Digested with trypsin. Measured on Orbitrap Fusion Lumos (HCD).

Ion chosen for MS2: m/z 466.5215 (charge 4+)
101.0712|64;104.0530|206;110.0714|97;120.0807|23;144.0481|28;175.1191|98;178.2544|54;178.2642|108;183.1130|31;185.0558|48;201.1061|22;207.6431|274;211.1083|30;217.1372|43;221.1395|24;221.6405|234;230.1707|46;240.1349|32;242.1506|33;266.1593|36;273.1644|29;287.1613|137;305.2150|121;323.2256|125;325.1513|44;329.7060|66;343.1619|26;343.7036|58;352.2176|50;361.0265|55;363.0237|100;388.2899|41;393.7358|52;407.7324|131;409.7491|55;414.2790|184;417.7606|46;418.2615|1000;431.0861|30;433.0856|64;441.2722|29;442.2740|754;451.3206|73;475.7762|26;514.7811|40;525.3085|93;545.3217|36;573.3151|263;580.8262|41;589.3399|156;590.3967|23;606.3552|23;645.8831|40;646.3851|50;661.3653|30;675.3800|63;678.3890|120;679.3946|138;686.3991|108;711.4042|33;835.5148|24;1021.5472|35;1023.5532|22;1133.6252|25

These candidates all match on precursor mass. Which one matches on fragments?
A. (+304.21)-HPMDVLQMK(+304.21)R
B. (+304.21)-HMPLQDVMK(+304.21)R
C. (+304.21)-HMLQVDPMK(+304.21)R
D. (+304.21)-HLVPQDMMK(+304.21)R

(+304.21)-HMLQVDPMK(+304.21)R, choice C. Totals of matched b and y ions: 4 for A, 7 for B, 16 for C and 4 for D.

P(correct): 99%
Marked peaks: Q immonium at 101.0712 | M immonium at 104.0530 | H immonium at 110.0714 | y1 at 175.1191 | b1(2+) at 221.6405 | int LQ at 242.1506 | b2(2+) at 287.1613 | intact tag at 305.2150 | int QVD at 343.1619 | b3(2+) at 343.7036 | b4(2+) at 407.7324 | y4-17(2+) at 409.7491 | a1 at 414.2790 | y4(2+) at 418.2615 | b1 at 442.2740 | y5(2+) at 475.7762 | b6(2+) at 514.7811 | y6(2+) at 525.3085 | a2 at 545.3217 | b2 at 573.3151 | y7-17(2+) at 580.8262 | y7(2+) at 589.3399 | y2-17 at 590.3967 | y8(2+) at 645.8831 | y8(2+) M+1 at 646.3851 | b3 at 686.3991 | y9(2+) at 711.4042 | y4 at 835.5148